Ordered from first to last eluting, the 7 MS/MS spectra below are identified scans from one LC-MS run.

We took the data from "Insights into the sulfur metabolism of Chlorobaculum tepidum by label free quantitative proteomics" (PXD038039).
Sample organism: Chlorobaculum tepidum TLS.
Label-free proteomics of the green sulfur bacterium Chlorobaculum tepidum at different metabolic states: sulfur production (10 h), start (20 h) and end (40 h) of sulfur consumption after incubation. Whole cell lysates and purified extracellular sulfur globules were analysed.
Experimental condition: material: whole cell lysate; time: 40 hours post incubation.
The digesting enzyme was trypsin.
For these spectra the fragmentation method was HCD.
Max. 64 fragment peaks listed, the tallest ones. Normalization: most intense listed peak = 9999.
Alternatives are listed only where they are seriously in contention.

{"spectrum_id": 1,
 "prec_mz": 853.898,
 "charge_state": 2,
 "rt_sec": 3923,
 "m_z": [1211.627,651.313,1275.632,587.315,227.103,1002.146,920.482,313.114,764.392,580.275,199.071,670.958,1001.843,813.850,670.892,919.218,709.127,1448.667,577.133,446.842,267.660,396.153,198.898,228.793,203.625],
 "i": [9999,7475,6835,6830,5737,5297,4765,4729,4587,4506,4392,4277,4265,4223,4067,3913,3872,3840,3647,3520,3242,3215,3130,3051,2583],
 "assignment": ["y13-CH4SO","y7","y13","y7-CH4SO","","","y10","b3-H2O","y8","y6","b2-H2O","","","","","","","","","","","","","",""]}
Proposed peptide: ESNTPEEGVIATGM[+15.9949]GAK
Match confidence: 0.90
Backbone bonds with an ion: 5 of 16
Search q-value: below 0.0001
Protein: NADH-quinone oxidoreductase subunit N (ndhB, Q8KEB3)
Residues: 459-475

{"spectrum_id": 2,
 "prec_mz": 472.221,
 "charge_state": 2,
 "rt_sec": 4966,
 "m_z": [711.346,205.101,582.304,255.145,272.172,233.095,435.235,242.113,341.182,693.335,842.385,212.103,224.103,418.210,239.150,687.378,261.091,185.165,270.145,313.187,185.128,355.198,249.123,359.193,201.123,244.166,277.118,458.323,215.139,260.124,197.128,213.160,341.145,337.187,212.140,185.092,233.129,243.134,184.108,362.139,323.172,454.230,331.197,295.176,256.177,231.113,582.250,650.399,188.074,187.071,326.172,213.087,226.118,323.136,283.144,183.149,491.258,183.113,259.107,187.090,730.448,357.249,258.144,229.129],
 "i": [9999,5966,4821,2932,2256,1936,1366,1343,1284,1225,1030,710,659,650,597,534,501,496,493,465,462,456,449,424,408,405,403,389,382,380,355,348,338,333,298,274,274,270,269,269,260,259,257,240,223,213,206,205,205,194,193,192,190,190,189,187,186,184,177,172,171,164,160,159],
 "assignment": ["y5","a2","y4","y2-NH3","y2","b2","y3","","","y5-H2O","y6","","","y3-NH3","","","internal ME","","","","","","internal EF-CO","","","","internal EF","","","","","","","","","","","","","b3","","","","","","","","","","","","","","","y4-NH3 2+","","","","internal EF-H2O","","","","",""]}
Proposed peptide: TMEFYPR
Match confidence: 0.99
Backbone bonds with an ion: 5 of 6
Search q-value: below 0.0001
Protein: Magnesium chelatase, subunit I, putative (CT0063, Q8KGA5)
Residues: 101-107

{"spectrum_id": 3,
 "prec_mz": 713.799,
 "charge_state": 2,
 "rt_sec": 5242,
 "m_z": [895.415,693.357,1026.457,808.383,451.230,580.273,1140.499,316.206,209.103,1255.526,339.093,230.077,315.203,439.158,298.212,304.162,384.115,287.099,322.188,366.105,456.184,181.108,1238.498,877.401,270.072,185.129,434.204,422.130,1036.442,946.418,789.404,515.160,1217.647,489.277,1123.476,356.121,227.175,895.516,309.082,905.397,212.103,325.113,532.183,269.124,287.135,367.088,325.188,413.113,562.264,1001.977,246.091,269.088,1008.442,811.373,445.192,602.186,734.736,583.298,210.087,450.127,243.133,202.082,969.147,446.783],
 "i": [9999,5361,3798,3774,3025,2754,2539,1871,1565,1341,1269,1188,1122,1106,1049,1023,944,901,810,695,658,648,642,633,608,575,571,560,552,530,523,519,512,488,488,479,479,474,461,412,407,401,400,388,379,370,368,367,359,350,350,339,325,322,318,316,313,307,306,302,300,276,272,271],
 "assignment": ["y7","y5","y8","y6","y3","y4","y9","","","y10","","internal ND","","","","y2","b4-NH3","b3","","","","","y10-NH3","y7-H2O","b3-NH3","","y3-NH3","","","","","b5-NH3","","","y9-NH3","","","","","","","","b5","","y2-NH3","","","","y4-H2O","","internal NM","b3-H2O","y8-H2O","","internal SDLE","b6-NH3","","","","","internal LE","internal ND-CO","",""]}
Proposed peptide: GNDNMSDLEFER
Match confidence: 0.99
Backbone bonds with an ion: 9 of 11
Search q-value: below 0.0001
Protein: Glutamate synthase [NADPH] large chain (gltB, Q8KFC6)
Residues: 158-169

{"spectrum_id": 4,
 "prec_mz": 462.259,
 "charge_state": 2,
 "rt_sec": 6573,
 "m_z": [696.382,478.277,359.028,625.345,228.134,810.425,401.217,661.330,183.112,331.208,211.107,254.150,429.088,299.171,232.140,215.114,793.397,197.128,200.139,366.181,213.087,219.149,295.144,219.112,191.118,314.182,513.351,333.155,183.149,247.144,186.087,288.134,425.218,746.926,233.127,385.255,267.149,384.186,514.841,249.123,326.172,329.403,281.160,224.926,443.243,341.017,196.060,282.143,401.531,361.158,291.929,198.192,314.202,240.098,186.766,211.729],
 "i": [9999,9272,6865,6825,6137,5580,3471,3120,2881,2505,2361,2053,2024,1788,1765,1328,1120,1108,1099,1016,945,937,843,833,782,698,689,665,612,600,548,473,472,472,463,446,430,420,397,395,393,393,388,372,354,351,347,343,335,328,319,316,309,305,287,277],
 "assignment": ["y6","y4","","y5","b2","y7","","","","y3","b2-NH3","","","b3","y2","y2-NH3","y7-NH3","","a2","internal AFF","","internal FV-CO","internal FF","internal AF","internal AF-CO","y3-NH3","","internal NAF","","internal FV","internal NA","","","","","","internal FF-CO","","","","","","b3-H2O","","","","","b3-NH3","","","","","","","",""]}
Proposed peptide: LNAFFVGR
Match confidence: 0.99
Backbone bonds with an ion: 6 of 7
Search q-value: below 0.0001
Protein: 4-hydroxybutyrate coenzyme A transferase (cat2, Q8KGD9)
Residues: 71-78

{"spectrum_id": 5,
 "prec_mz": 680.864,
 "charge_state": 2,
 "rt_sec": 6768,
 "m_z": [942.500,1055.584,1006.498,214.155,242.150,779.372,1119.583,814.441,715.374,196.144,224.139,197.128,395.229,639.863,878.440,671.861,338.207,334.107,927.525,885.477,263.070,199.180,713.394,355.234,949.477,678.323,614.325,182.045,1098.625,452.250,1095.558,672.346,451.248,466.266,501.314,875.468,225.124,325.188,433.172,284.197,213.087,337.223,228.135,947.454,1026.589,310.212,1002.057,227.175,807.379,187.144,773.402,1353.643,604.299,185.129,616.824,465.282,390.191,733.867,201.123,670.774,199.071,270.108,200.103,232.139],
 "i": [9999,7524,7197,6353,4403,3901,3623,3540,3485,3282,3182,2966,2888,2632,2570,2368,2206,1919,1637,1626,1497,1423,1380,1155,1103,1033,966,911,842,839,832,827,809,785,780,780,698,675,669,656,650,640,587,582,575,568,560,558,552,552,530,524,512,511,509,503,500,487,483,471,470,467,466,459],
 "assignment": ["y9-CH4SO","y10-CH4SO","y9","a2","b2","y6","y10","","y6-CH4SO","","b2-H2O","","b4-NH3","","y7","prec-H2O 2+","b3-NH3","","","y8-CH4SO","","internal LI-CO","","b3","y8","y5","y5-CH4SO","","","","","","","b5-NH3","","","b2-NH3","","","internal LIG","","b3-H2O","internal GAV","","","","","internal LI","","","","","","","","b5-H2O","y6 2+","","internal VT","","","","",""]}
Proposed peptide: QLIGAVTNM[+15.9949]IER
Match confidence: 0.99
Backbone bonds with an ion: 6 of 11
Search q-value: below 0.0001
Protein: Nucleoside diphosphate kinase (ndk, Q8KAZ6)
Residues: 16-27
Probable second peptide in the scan: DM[+15.9949]AVLTPDGLVGR (2+, m/z 680.35): y2 232.139, b2 263.070, b3 334.107, b4 433.172, y5 501.314, y7 713.394, y8 814.441, y9 927.525, y10 1026.589

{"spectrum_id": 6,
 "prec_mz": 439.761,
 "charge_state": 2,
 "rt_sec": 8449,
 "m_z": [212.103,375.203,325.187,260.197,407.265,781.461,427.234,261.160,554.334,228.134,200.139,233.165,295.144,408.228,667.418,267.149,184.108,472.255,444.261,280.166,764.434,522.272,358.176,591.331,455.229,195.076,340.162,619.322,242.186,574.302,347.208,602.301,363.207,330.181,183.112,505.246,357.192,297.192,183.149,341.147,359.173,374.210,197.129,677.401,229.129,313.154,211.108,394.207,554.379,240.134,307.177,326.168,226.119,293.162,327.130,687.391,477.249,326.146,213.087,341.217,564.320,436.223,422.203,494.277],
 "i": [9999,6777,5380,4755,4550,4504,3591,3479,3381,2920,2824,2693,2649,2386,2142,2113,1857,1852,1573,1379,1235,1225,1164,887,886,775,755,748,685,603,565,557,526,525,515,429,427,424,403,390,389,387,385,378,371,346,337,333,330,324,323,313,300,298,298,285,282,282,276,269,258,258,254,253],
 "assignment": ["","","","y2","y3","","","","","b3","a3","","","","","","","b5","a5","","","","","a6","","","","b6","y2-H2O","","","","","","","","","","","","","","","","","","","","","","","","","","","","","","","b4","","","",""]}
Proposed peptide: IGGIMFLK
Match confidence: 0.85
Backbone bonds with an ion: 4 of 7
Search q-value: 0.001
Protein: beta-N-acetylhexosaminidase (nagA, Q8KAN2)
Residues: 74-81

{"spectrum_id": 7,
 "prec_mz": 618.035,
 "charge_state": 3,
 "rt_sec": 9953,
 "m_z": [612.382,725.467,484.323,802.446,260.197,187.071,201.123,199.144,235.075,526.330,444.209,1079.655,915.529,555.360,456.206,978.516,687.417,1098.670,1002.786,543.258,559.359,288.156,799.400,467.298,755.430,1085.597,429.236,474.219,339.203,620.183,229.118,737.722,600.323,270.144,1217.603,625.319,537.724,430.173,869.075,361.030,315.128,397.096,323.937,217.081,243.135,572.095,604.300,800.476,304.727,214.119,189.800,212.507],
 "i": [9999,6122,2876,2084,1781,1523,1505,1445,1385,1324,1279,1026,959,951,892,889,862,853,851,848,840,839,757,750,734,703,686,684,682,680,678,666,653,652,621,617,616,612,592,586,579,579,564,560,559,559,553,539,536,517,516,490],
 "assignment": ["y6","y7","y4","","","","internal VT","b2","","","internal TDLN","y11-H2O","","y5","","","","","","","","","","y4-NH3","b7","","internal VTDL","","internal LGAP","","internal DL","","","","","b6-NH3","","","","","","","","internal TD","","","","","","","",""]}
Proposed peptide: VVTDLNIGTTILGAPIVR
Match confidence: 0.90
Backbone bonds with an ion: 6 of 17
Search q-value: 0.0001
Protein: Pantothenate synthetase (panC, Q8KBY5)
Residues: 160-177
Probable second peptide in the scan: ADSSLVESM[+15.9949]LDQWILK (3+, m/z 617.65): b2 187.071, y2 260.197, b5 474.219, y4 559.359, y5 687.417, y6 802.446, y7 915.529